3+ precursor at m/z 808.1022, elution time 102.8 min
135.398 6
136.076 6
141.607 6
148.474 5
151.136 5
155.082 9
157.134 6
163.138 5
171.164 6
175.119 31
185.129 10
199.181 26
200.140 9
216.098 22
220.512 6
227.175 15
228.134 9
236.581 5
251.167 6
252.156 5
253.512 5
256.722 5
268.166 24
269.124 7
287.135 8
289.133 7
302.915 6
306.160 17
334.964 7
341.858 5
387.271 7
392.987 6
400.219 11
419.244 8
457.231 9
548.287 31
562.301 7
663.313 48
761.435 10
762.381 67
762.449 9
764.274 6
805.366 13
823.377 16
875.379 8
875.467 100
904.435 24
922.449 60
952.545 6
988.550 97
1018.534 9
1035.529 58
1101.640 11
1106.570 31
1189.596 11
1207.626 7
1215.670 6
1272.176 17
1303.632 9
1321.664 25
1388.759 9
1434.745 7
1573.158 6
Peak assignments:
175.119  y1 +R
306.160  y2 +M
419.244  y3 +I
548.287  y4 +E
663.313  y5 +D
762.381  y6 +V
875.467  y7 +L
988.550  y8 +L
1101.640  y9 +I
1215.670  y10 +N
562.301  b5
823.377  b7 +C(cam)T
922.449  b8 +V
1035.529  b9 +I
1106.570  b10 +A
1207.626  b11 +T
1321.664  b12 +N
1434.745  b13 +I
289.133  y2-NH3
805.366  b7-H2O
904.435  b8-H2O
1189.596  b11-H2O
157.134  int(IA-CO)
185.129  int(IA)
199.181  int(LL-CO)
200.140  int(NI-CO)
216.098  int(TN)
227.175  int(LL)
228.134  int(NI)
269.124  int(ATN-H2O)
287.135  int(ATN)
400.219  int(IATN)
457.231  int(LVDE)
Putative peptide: (pyro)-QLLHSC(cam)TVIATNILLVDEIMR - secure
Modifications: cyclisation to pyroglutamate on the N-terminus and carbamidomethylation on C6
Formula: C106H180N28O32S2
Calculated monoisotopic mass: 2421.2760 Da
Intensity explained: 78%
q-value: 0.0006

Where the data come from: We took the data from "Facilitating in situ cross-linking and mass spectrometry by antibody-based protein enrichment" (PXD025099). The sample material stems from Homo sapiens. Sample details: treatment: no cross-linker; extract: anti-CCT antibody immunoprecipitation. enzyme=trypsin. These are HCD spectra acquired on Q Exactive HF.